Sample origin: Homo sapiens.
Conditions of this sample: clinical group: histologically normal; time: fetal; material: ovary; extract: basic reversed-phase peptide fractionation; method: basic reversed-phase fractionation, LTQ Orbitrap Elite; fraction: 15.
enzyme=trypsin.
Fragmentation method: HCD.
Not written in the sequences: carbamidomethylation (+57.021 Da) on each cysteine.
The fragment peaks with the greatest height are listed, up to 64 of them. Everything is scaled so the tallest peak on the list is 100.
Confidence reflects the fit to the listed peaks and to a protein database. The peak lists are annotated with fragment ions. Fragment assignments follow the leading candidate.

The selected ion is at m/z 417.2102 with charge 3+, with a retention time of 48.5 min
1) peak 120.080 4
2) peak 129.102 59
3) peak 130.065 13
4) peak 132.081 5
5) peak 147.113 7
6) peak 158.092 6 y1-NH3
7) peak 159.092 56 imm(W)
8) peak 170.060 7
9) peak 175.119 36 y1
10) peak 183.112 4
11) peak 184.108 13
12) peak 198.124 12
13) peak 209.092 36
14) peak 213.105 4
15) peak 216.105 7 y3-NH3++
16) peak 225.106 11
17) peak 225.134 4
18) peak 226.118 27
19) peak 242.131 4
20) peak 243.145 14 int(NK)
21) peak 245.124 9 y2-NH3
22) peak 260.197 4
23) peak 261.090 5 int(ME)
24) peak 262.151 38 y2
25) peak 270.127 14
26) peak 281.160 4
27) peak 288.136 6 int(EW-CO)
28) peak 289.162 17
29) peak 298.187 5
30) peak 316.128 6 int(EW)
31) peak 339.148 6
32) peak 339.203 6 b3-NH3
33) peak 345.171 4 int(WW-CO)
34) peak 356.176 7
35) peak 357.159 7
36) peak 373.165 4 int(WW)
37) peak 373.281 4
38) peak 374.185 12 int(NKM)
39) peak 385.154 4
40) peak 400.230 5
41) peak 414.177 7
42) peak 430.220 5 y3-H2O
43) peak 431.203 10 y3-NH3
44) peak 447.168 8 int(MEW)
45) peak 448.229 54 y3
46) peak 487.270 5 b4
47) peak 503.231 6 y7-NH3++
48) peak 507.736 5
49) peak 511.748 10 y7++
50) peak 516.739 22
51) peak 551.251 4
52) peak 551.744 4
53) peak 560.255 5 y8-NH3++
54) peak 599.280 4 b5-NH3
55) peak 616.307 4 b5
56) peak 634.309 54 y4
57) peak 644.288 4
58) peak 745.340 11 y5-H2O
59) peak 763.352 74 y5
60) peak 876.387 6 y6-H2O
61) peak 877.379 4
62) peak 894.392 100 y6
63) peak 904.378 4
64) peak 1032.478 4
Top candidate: INKMEWWSR (99%)
PTMs: none
Chemical formula: C57H84N16O14S
Monoisotopic mass: 1248.6074 Da
Bond coverage: 7 of 8
Protein: Nuclear migration protein nudC (NUDC, Q9Y266)
Neutral mass: 1248.609 Da
Order not shown by the fragments: I1-N2